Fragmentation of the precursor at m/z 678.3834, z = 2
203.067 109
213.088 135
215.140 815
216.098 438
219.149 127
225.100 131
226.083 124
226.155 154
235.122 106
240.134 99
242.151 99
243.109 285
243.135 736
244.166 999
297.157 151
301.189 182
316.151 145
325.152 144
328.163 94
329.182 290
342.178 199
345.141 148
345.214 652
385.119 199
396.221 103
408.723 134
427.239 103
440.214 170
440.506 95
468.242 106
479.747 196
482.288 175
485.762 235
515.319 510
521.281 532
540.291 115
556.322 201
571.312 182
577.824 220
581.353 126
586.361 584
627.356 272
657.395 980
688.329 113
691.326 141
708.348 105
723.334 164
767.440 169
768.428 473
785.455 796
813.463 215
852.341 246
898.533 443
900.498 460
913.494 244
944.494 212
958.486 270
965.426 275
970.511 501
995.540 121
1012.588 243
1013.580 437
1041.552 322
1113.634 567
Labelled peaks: 244.166 -> y2, 657.395 -> y7, 215.140 -> a2, 785.455 -> y8, 243.135 -> b2, 345.214 -> y3, 586.361 -> y6, 1113.634 -> y11, 515.319 -> y5, 768.428 -> y8-NH3, 898.533 -> y9, 216.098 -> internal TN, 329.182 -> internal TNL, 1012.588 -> y10, 571.312 -> b5, 440.214 -> b4-H2O, 767.440 -> y8-H2O, 226.155 -> y2-H2O, 345.141 -> internal ETN, 242.151 -> internal LQ, 328.163 -> internal QAAG
Top hit: LETNLQAAGITPK, probability 99%
Modified residues: none; Intensity explained: 53%; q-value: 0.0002; Taxon: Galleria mellonella; Order taken from the database: L1-E2, G9-I10, P12-K13
Likely also present: SDLAGPHYLLDR, charge 2, m/z 678.85; its peaks: 203.067 -> b2, 316.151 -> b3, 913.494 -> y7, 970.511 -> y8, 1041.552 -> y9

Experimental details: The sample originates from Galleria mellonella. Sample details: material: saliva; time: larva; medium: beeswax. The enzyme used for digestion was trypsin. What were the spectra measured on? Q Exactive HF.